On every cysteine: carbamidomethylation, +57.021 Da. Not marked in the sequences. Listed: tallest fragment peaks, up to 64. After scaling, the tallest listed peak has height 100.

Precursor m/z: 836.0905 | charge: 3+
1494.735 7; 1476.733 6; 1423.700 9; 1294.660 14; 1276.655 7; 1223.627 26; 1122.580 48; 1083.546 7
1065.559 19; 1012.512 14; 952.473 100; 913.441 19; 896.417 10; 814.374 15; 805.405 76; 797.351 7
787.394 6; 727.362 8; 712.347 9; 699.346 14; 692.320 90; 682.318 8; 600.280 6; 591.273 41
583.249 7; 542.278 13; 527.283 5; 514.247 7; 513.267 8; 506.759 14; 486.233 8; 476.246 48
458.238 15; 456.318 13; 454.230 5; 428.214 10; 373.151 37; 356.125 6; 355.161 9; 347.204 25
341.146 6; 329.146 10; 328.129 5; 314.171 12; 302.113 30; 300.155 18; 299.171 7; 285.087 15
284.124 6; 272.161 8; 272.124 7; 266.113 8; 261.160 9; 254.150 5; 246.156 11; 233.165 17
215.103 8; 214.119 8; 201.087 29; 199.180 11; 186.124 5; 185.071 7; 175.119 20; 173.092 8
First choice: WDAINVDVVAEATGLFLTDETAR (prob. 0.99)
Monoisotopic mass: 2505.2387 Da | Precursor mass error: +4.4 ppm | Cleavages seen: 21 of 22 | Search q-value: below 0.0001 | Taxon: Aliivibrio salmonicida | Neutral mass: 2505.250 Da | Order not shown by the fragments: W1-D2
Labelled peaks: 173.092 AT internal, 175.119 y1, 186.124 NV-CO internal, 201.087 AE internal, 214.119 NV internal, 215.103 VD internal, 233.165 LF-CO internal, 246.156 y2, 254.150 TGL-H2O internal, 261.160 LF internal, 272.124 AEA internal, 272.161 TGL internal, 299.171 AIN internal, 300.155 DAI internal, 302.113 b2, 314.171 VDV internal, 329.146 NVD internal, 347.204 y3, 373.151 b3, 428.214 NVDV internal, 458.238 y4-H2O, 476.246 y4, 486.233 b4, 583.249 b5-NH3, 591.273 y5, 600.280 b5, 682.318 b6-NH3, 692.320 y6, 699.346 b6, 787.394 y7-H2O, 797.351 b7-NH3, 805.405 y7, 814.374 b7, 896.417 b8-NH3, 913.441 b8, 952.473 y8, 1012.512 b9, 1065.559 y9, 1083.546 b10, 1122.580 y10, 1223.627 y11, 1276.655 y12-H2O, 1294.660 y12, 1423.700 y13, 1476.733 y14-H2O, 1494.735 y14

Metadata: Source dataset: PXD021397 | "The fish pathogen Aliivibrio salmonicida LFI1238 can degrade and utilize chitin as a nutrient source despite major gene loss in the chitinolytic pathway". The specimen is from Aliivibrio salmonicida LFI1238. Digestion was done with trypsin. Fragmentation: HCD; instrument: Q Exactive.